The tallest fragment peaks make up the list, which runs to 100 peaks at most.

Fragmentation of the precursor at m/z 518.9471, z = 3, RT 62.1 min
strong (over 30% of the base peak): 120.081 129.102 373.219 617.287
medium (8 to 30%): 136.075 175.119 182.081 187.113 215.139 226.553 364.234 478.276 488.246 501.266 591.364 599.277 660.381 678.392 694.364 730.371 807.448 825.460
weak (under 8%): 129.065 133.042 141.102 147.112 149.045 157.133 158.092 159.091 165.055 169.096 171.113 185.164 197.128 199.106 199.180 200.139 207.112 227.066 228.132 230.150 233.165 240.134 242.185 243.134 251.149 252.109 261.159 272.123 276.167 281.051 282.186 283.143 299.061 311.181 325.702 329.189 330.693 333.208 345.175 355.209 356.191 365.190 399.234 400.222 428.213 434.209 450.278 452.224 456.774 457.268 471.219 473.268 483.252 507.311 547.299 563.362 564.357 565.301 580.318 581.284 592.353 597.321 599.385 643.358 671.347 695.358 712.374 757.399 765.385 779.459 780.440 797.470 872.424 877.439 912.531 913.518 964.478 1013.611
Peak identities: imm. F at 120.081; y1-NH3 at 158.092; int(PT-CO) at 171.113; y1 at 175.119; y3(2+) at 187.113; int(PT) at 199.106; a2 at 199.180; int(NL-CO) at 200.139; int(IE-CO) at 215.139; int(NL) at 228.132; int(FI-CO) at 233.165; int(IE) at 243.134; int(LH) at 251.149; int(HN) at 252.109; int(FI) at 261.159; y2 at 276.167; b6-H2O(2+) at 330.693; y3-H2O at 355.209; y3-NH3 at 356.191; b3 at 364.234; int(LHN) at 365.190; y3 at 373.219; a4 at 450.278; int(HNLS) at 452.224; y4-NH3 at 471.219; b4 at 478.276; y4 at 488.246; a5 at 563.362; b5 at 591.364; y5-H2O at 599.277; y5 at 617.287; b6-H2O at 660.381; b6 at 678.392; y6 at 730.371; a7 at 797.470; b7-H2O at 807.448; b7 at 825.460; y7 at 877.439; y8 at 964.478
Proposed peptide: ILHNLSFIEDPTR [99%]
Modifications: none
Chemical formula: C70H111N19O21
Error: -0.5 ppm
Intensity explained: 64%
From protein: tRNA nucleotidyltransferase/poly(A) polymerase (Ferpe_1431, H9UDA9)
Location: 616-628
Organism: Fervidobacterium pennivorans
Neutral mass: 1553.819 Da

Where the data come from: The sample analysed here came from Fervidobacterium pennivorans DSM 9078. Sample conditions: strain: DSM 9078; genome: CP003260. Peptides were produced with trypsin as the protease. Instrument = Orbitrap Exploris 480.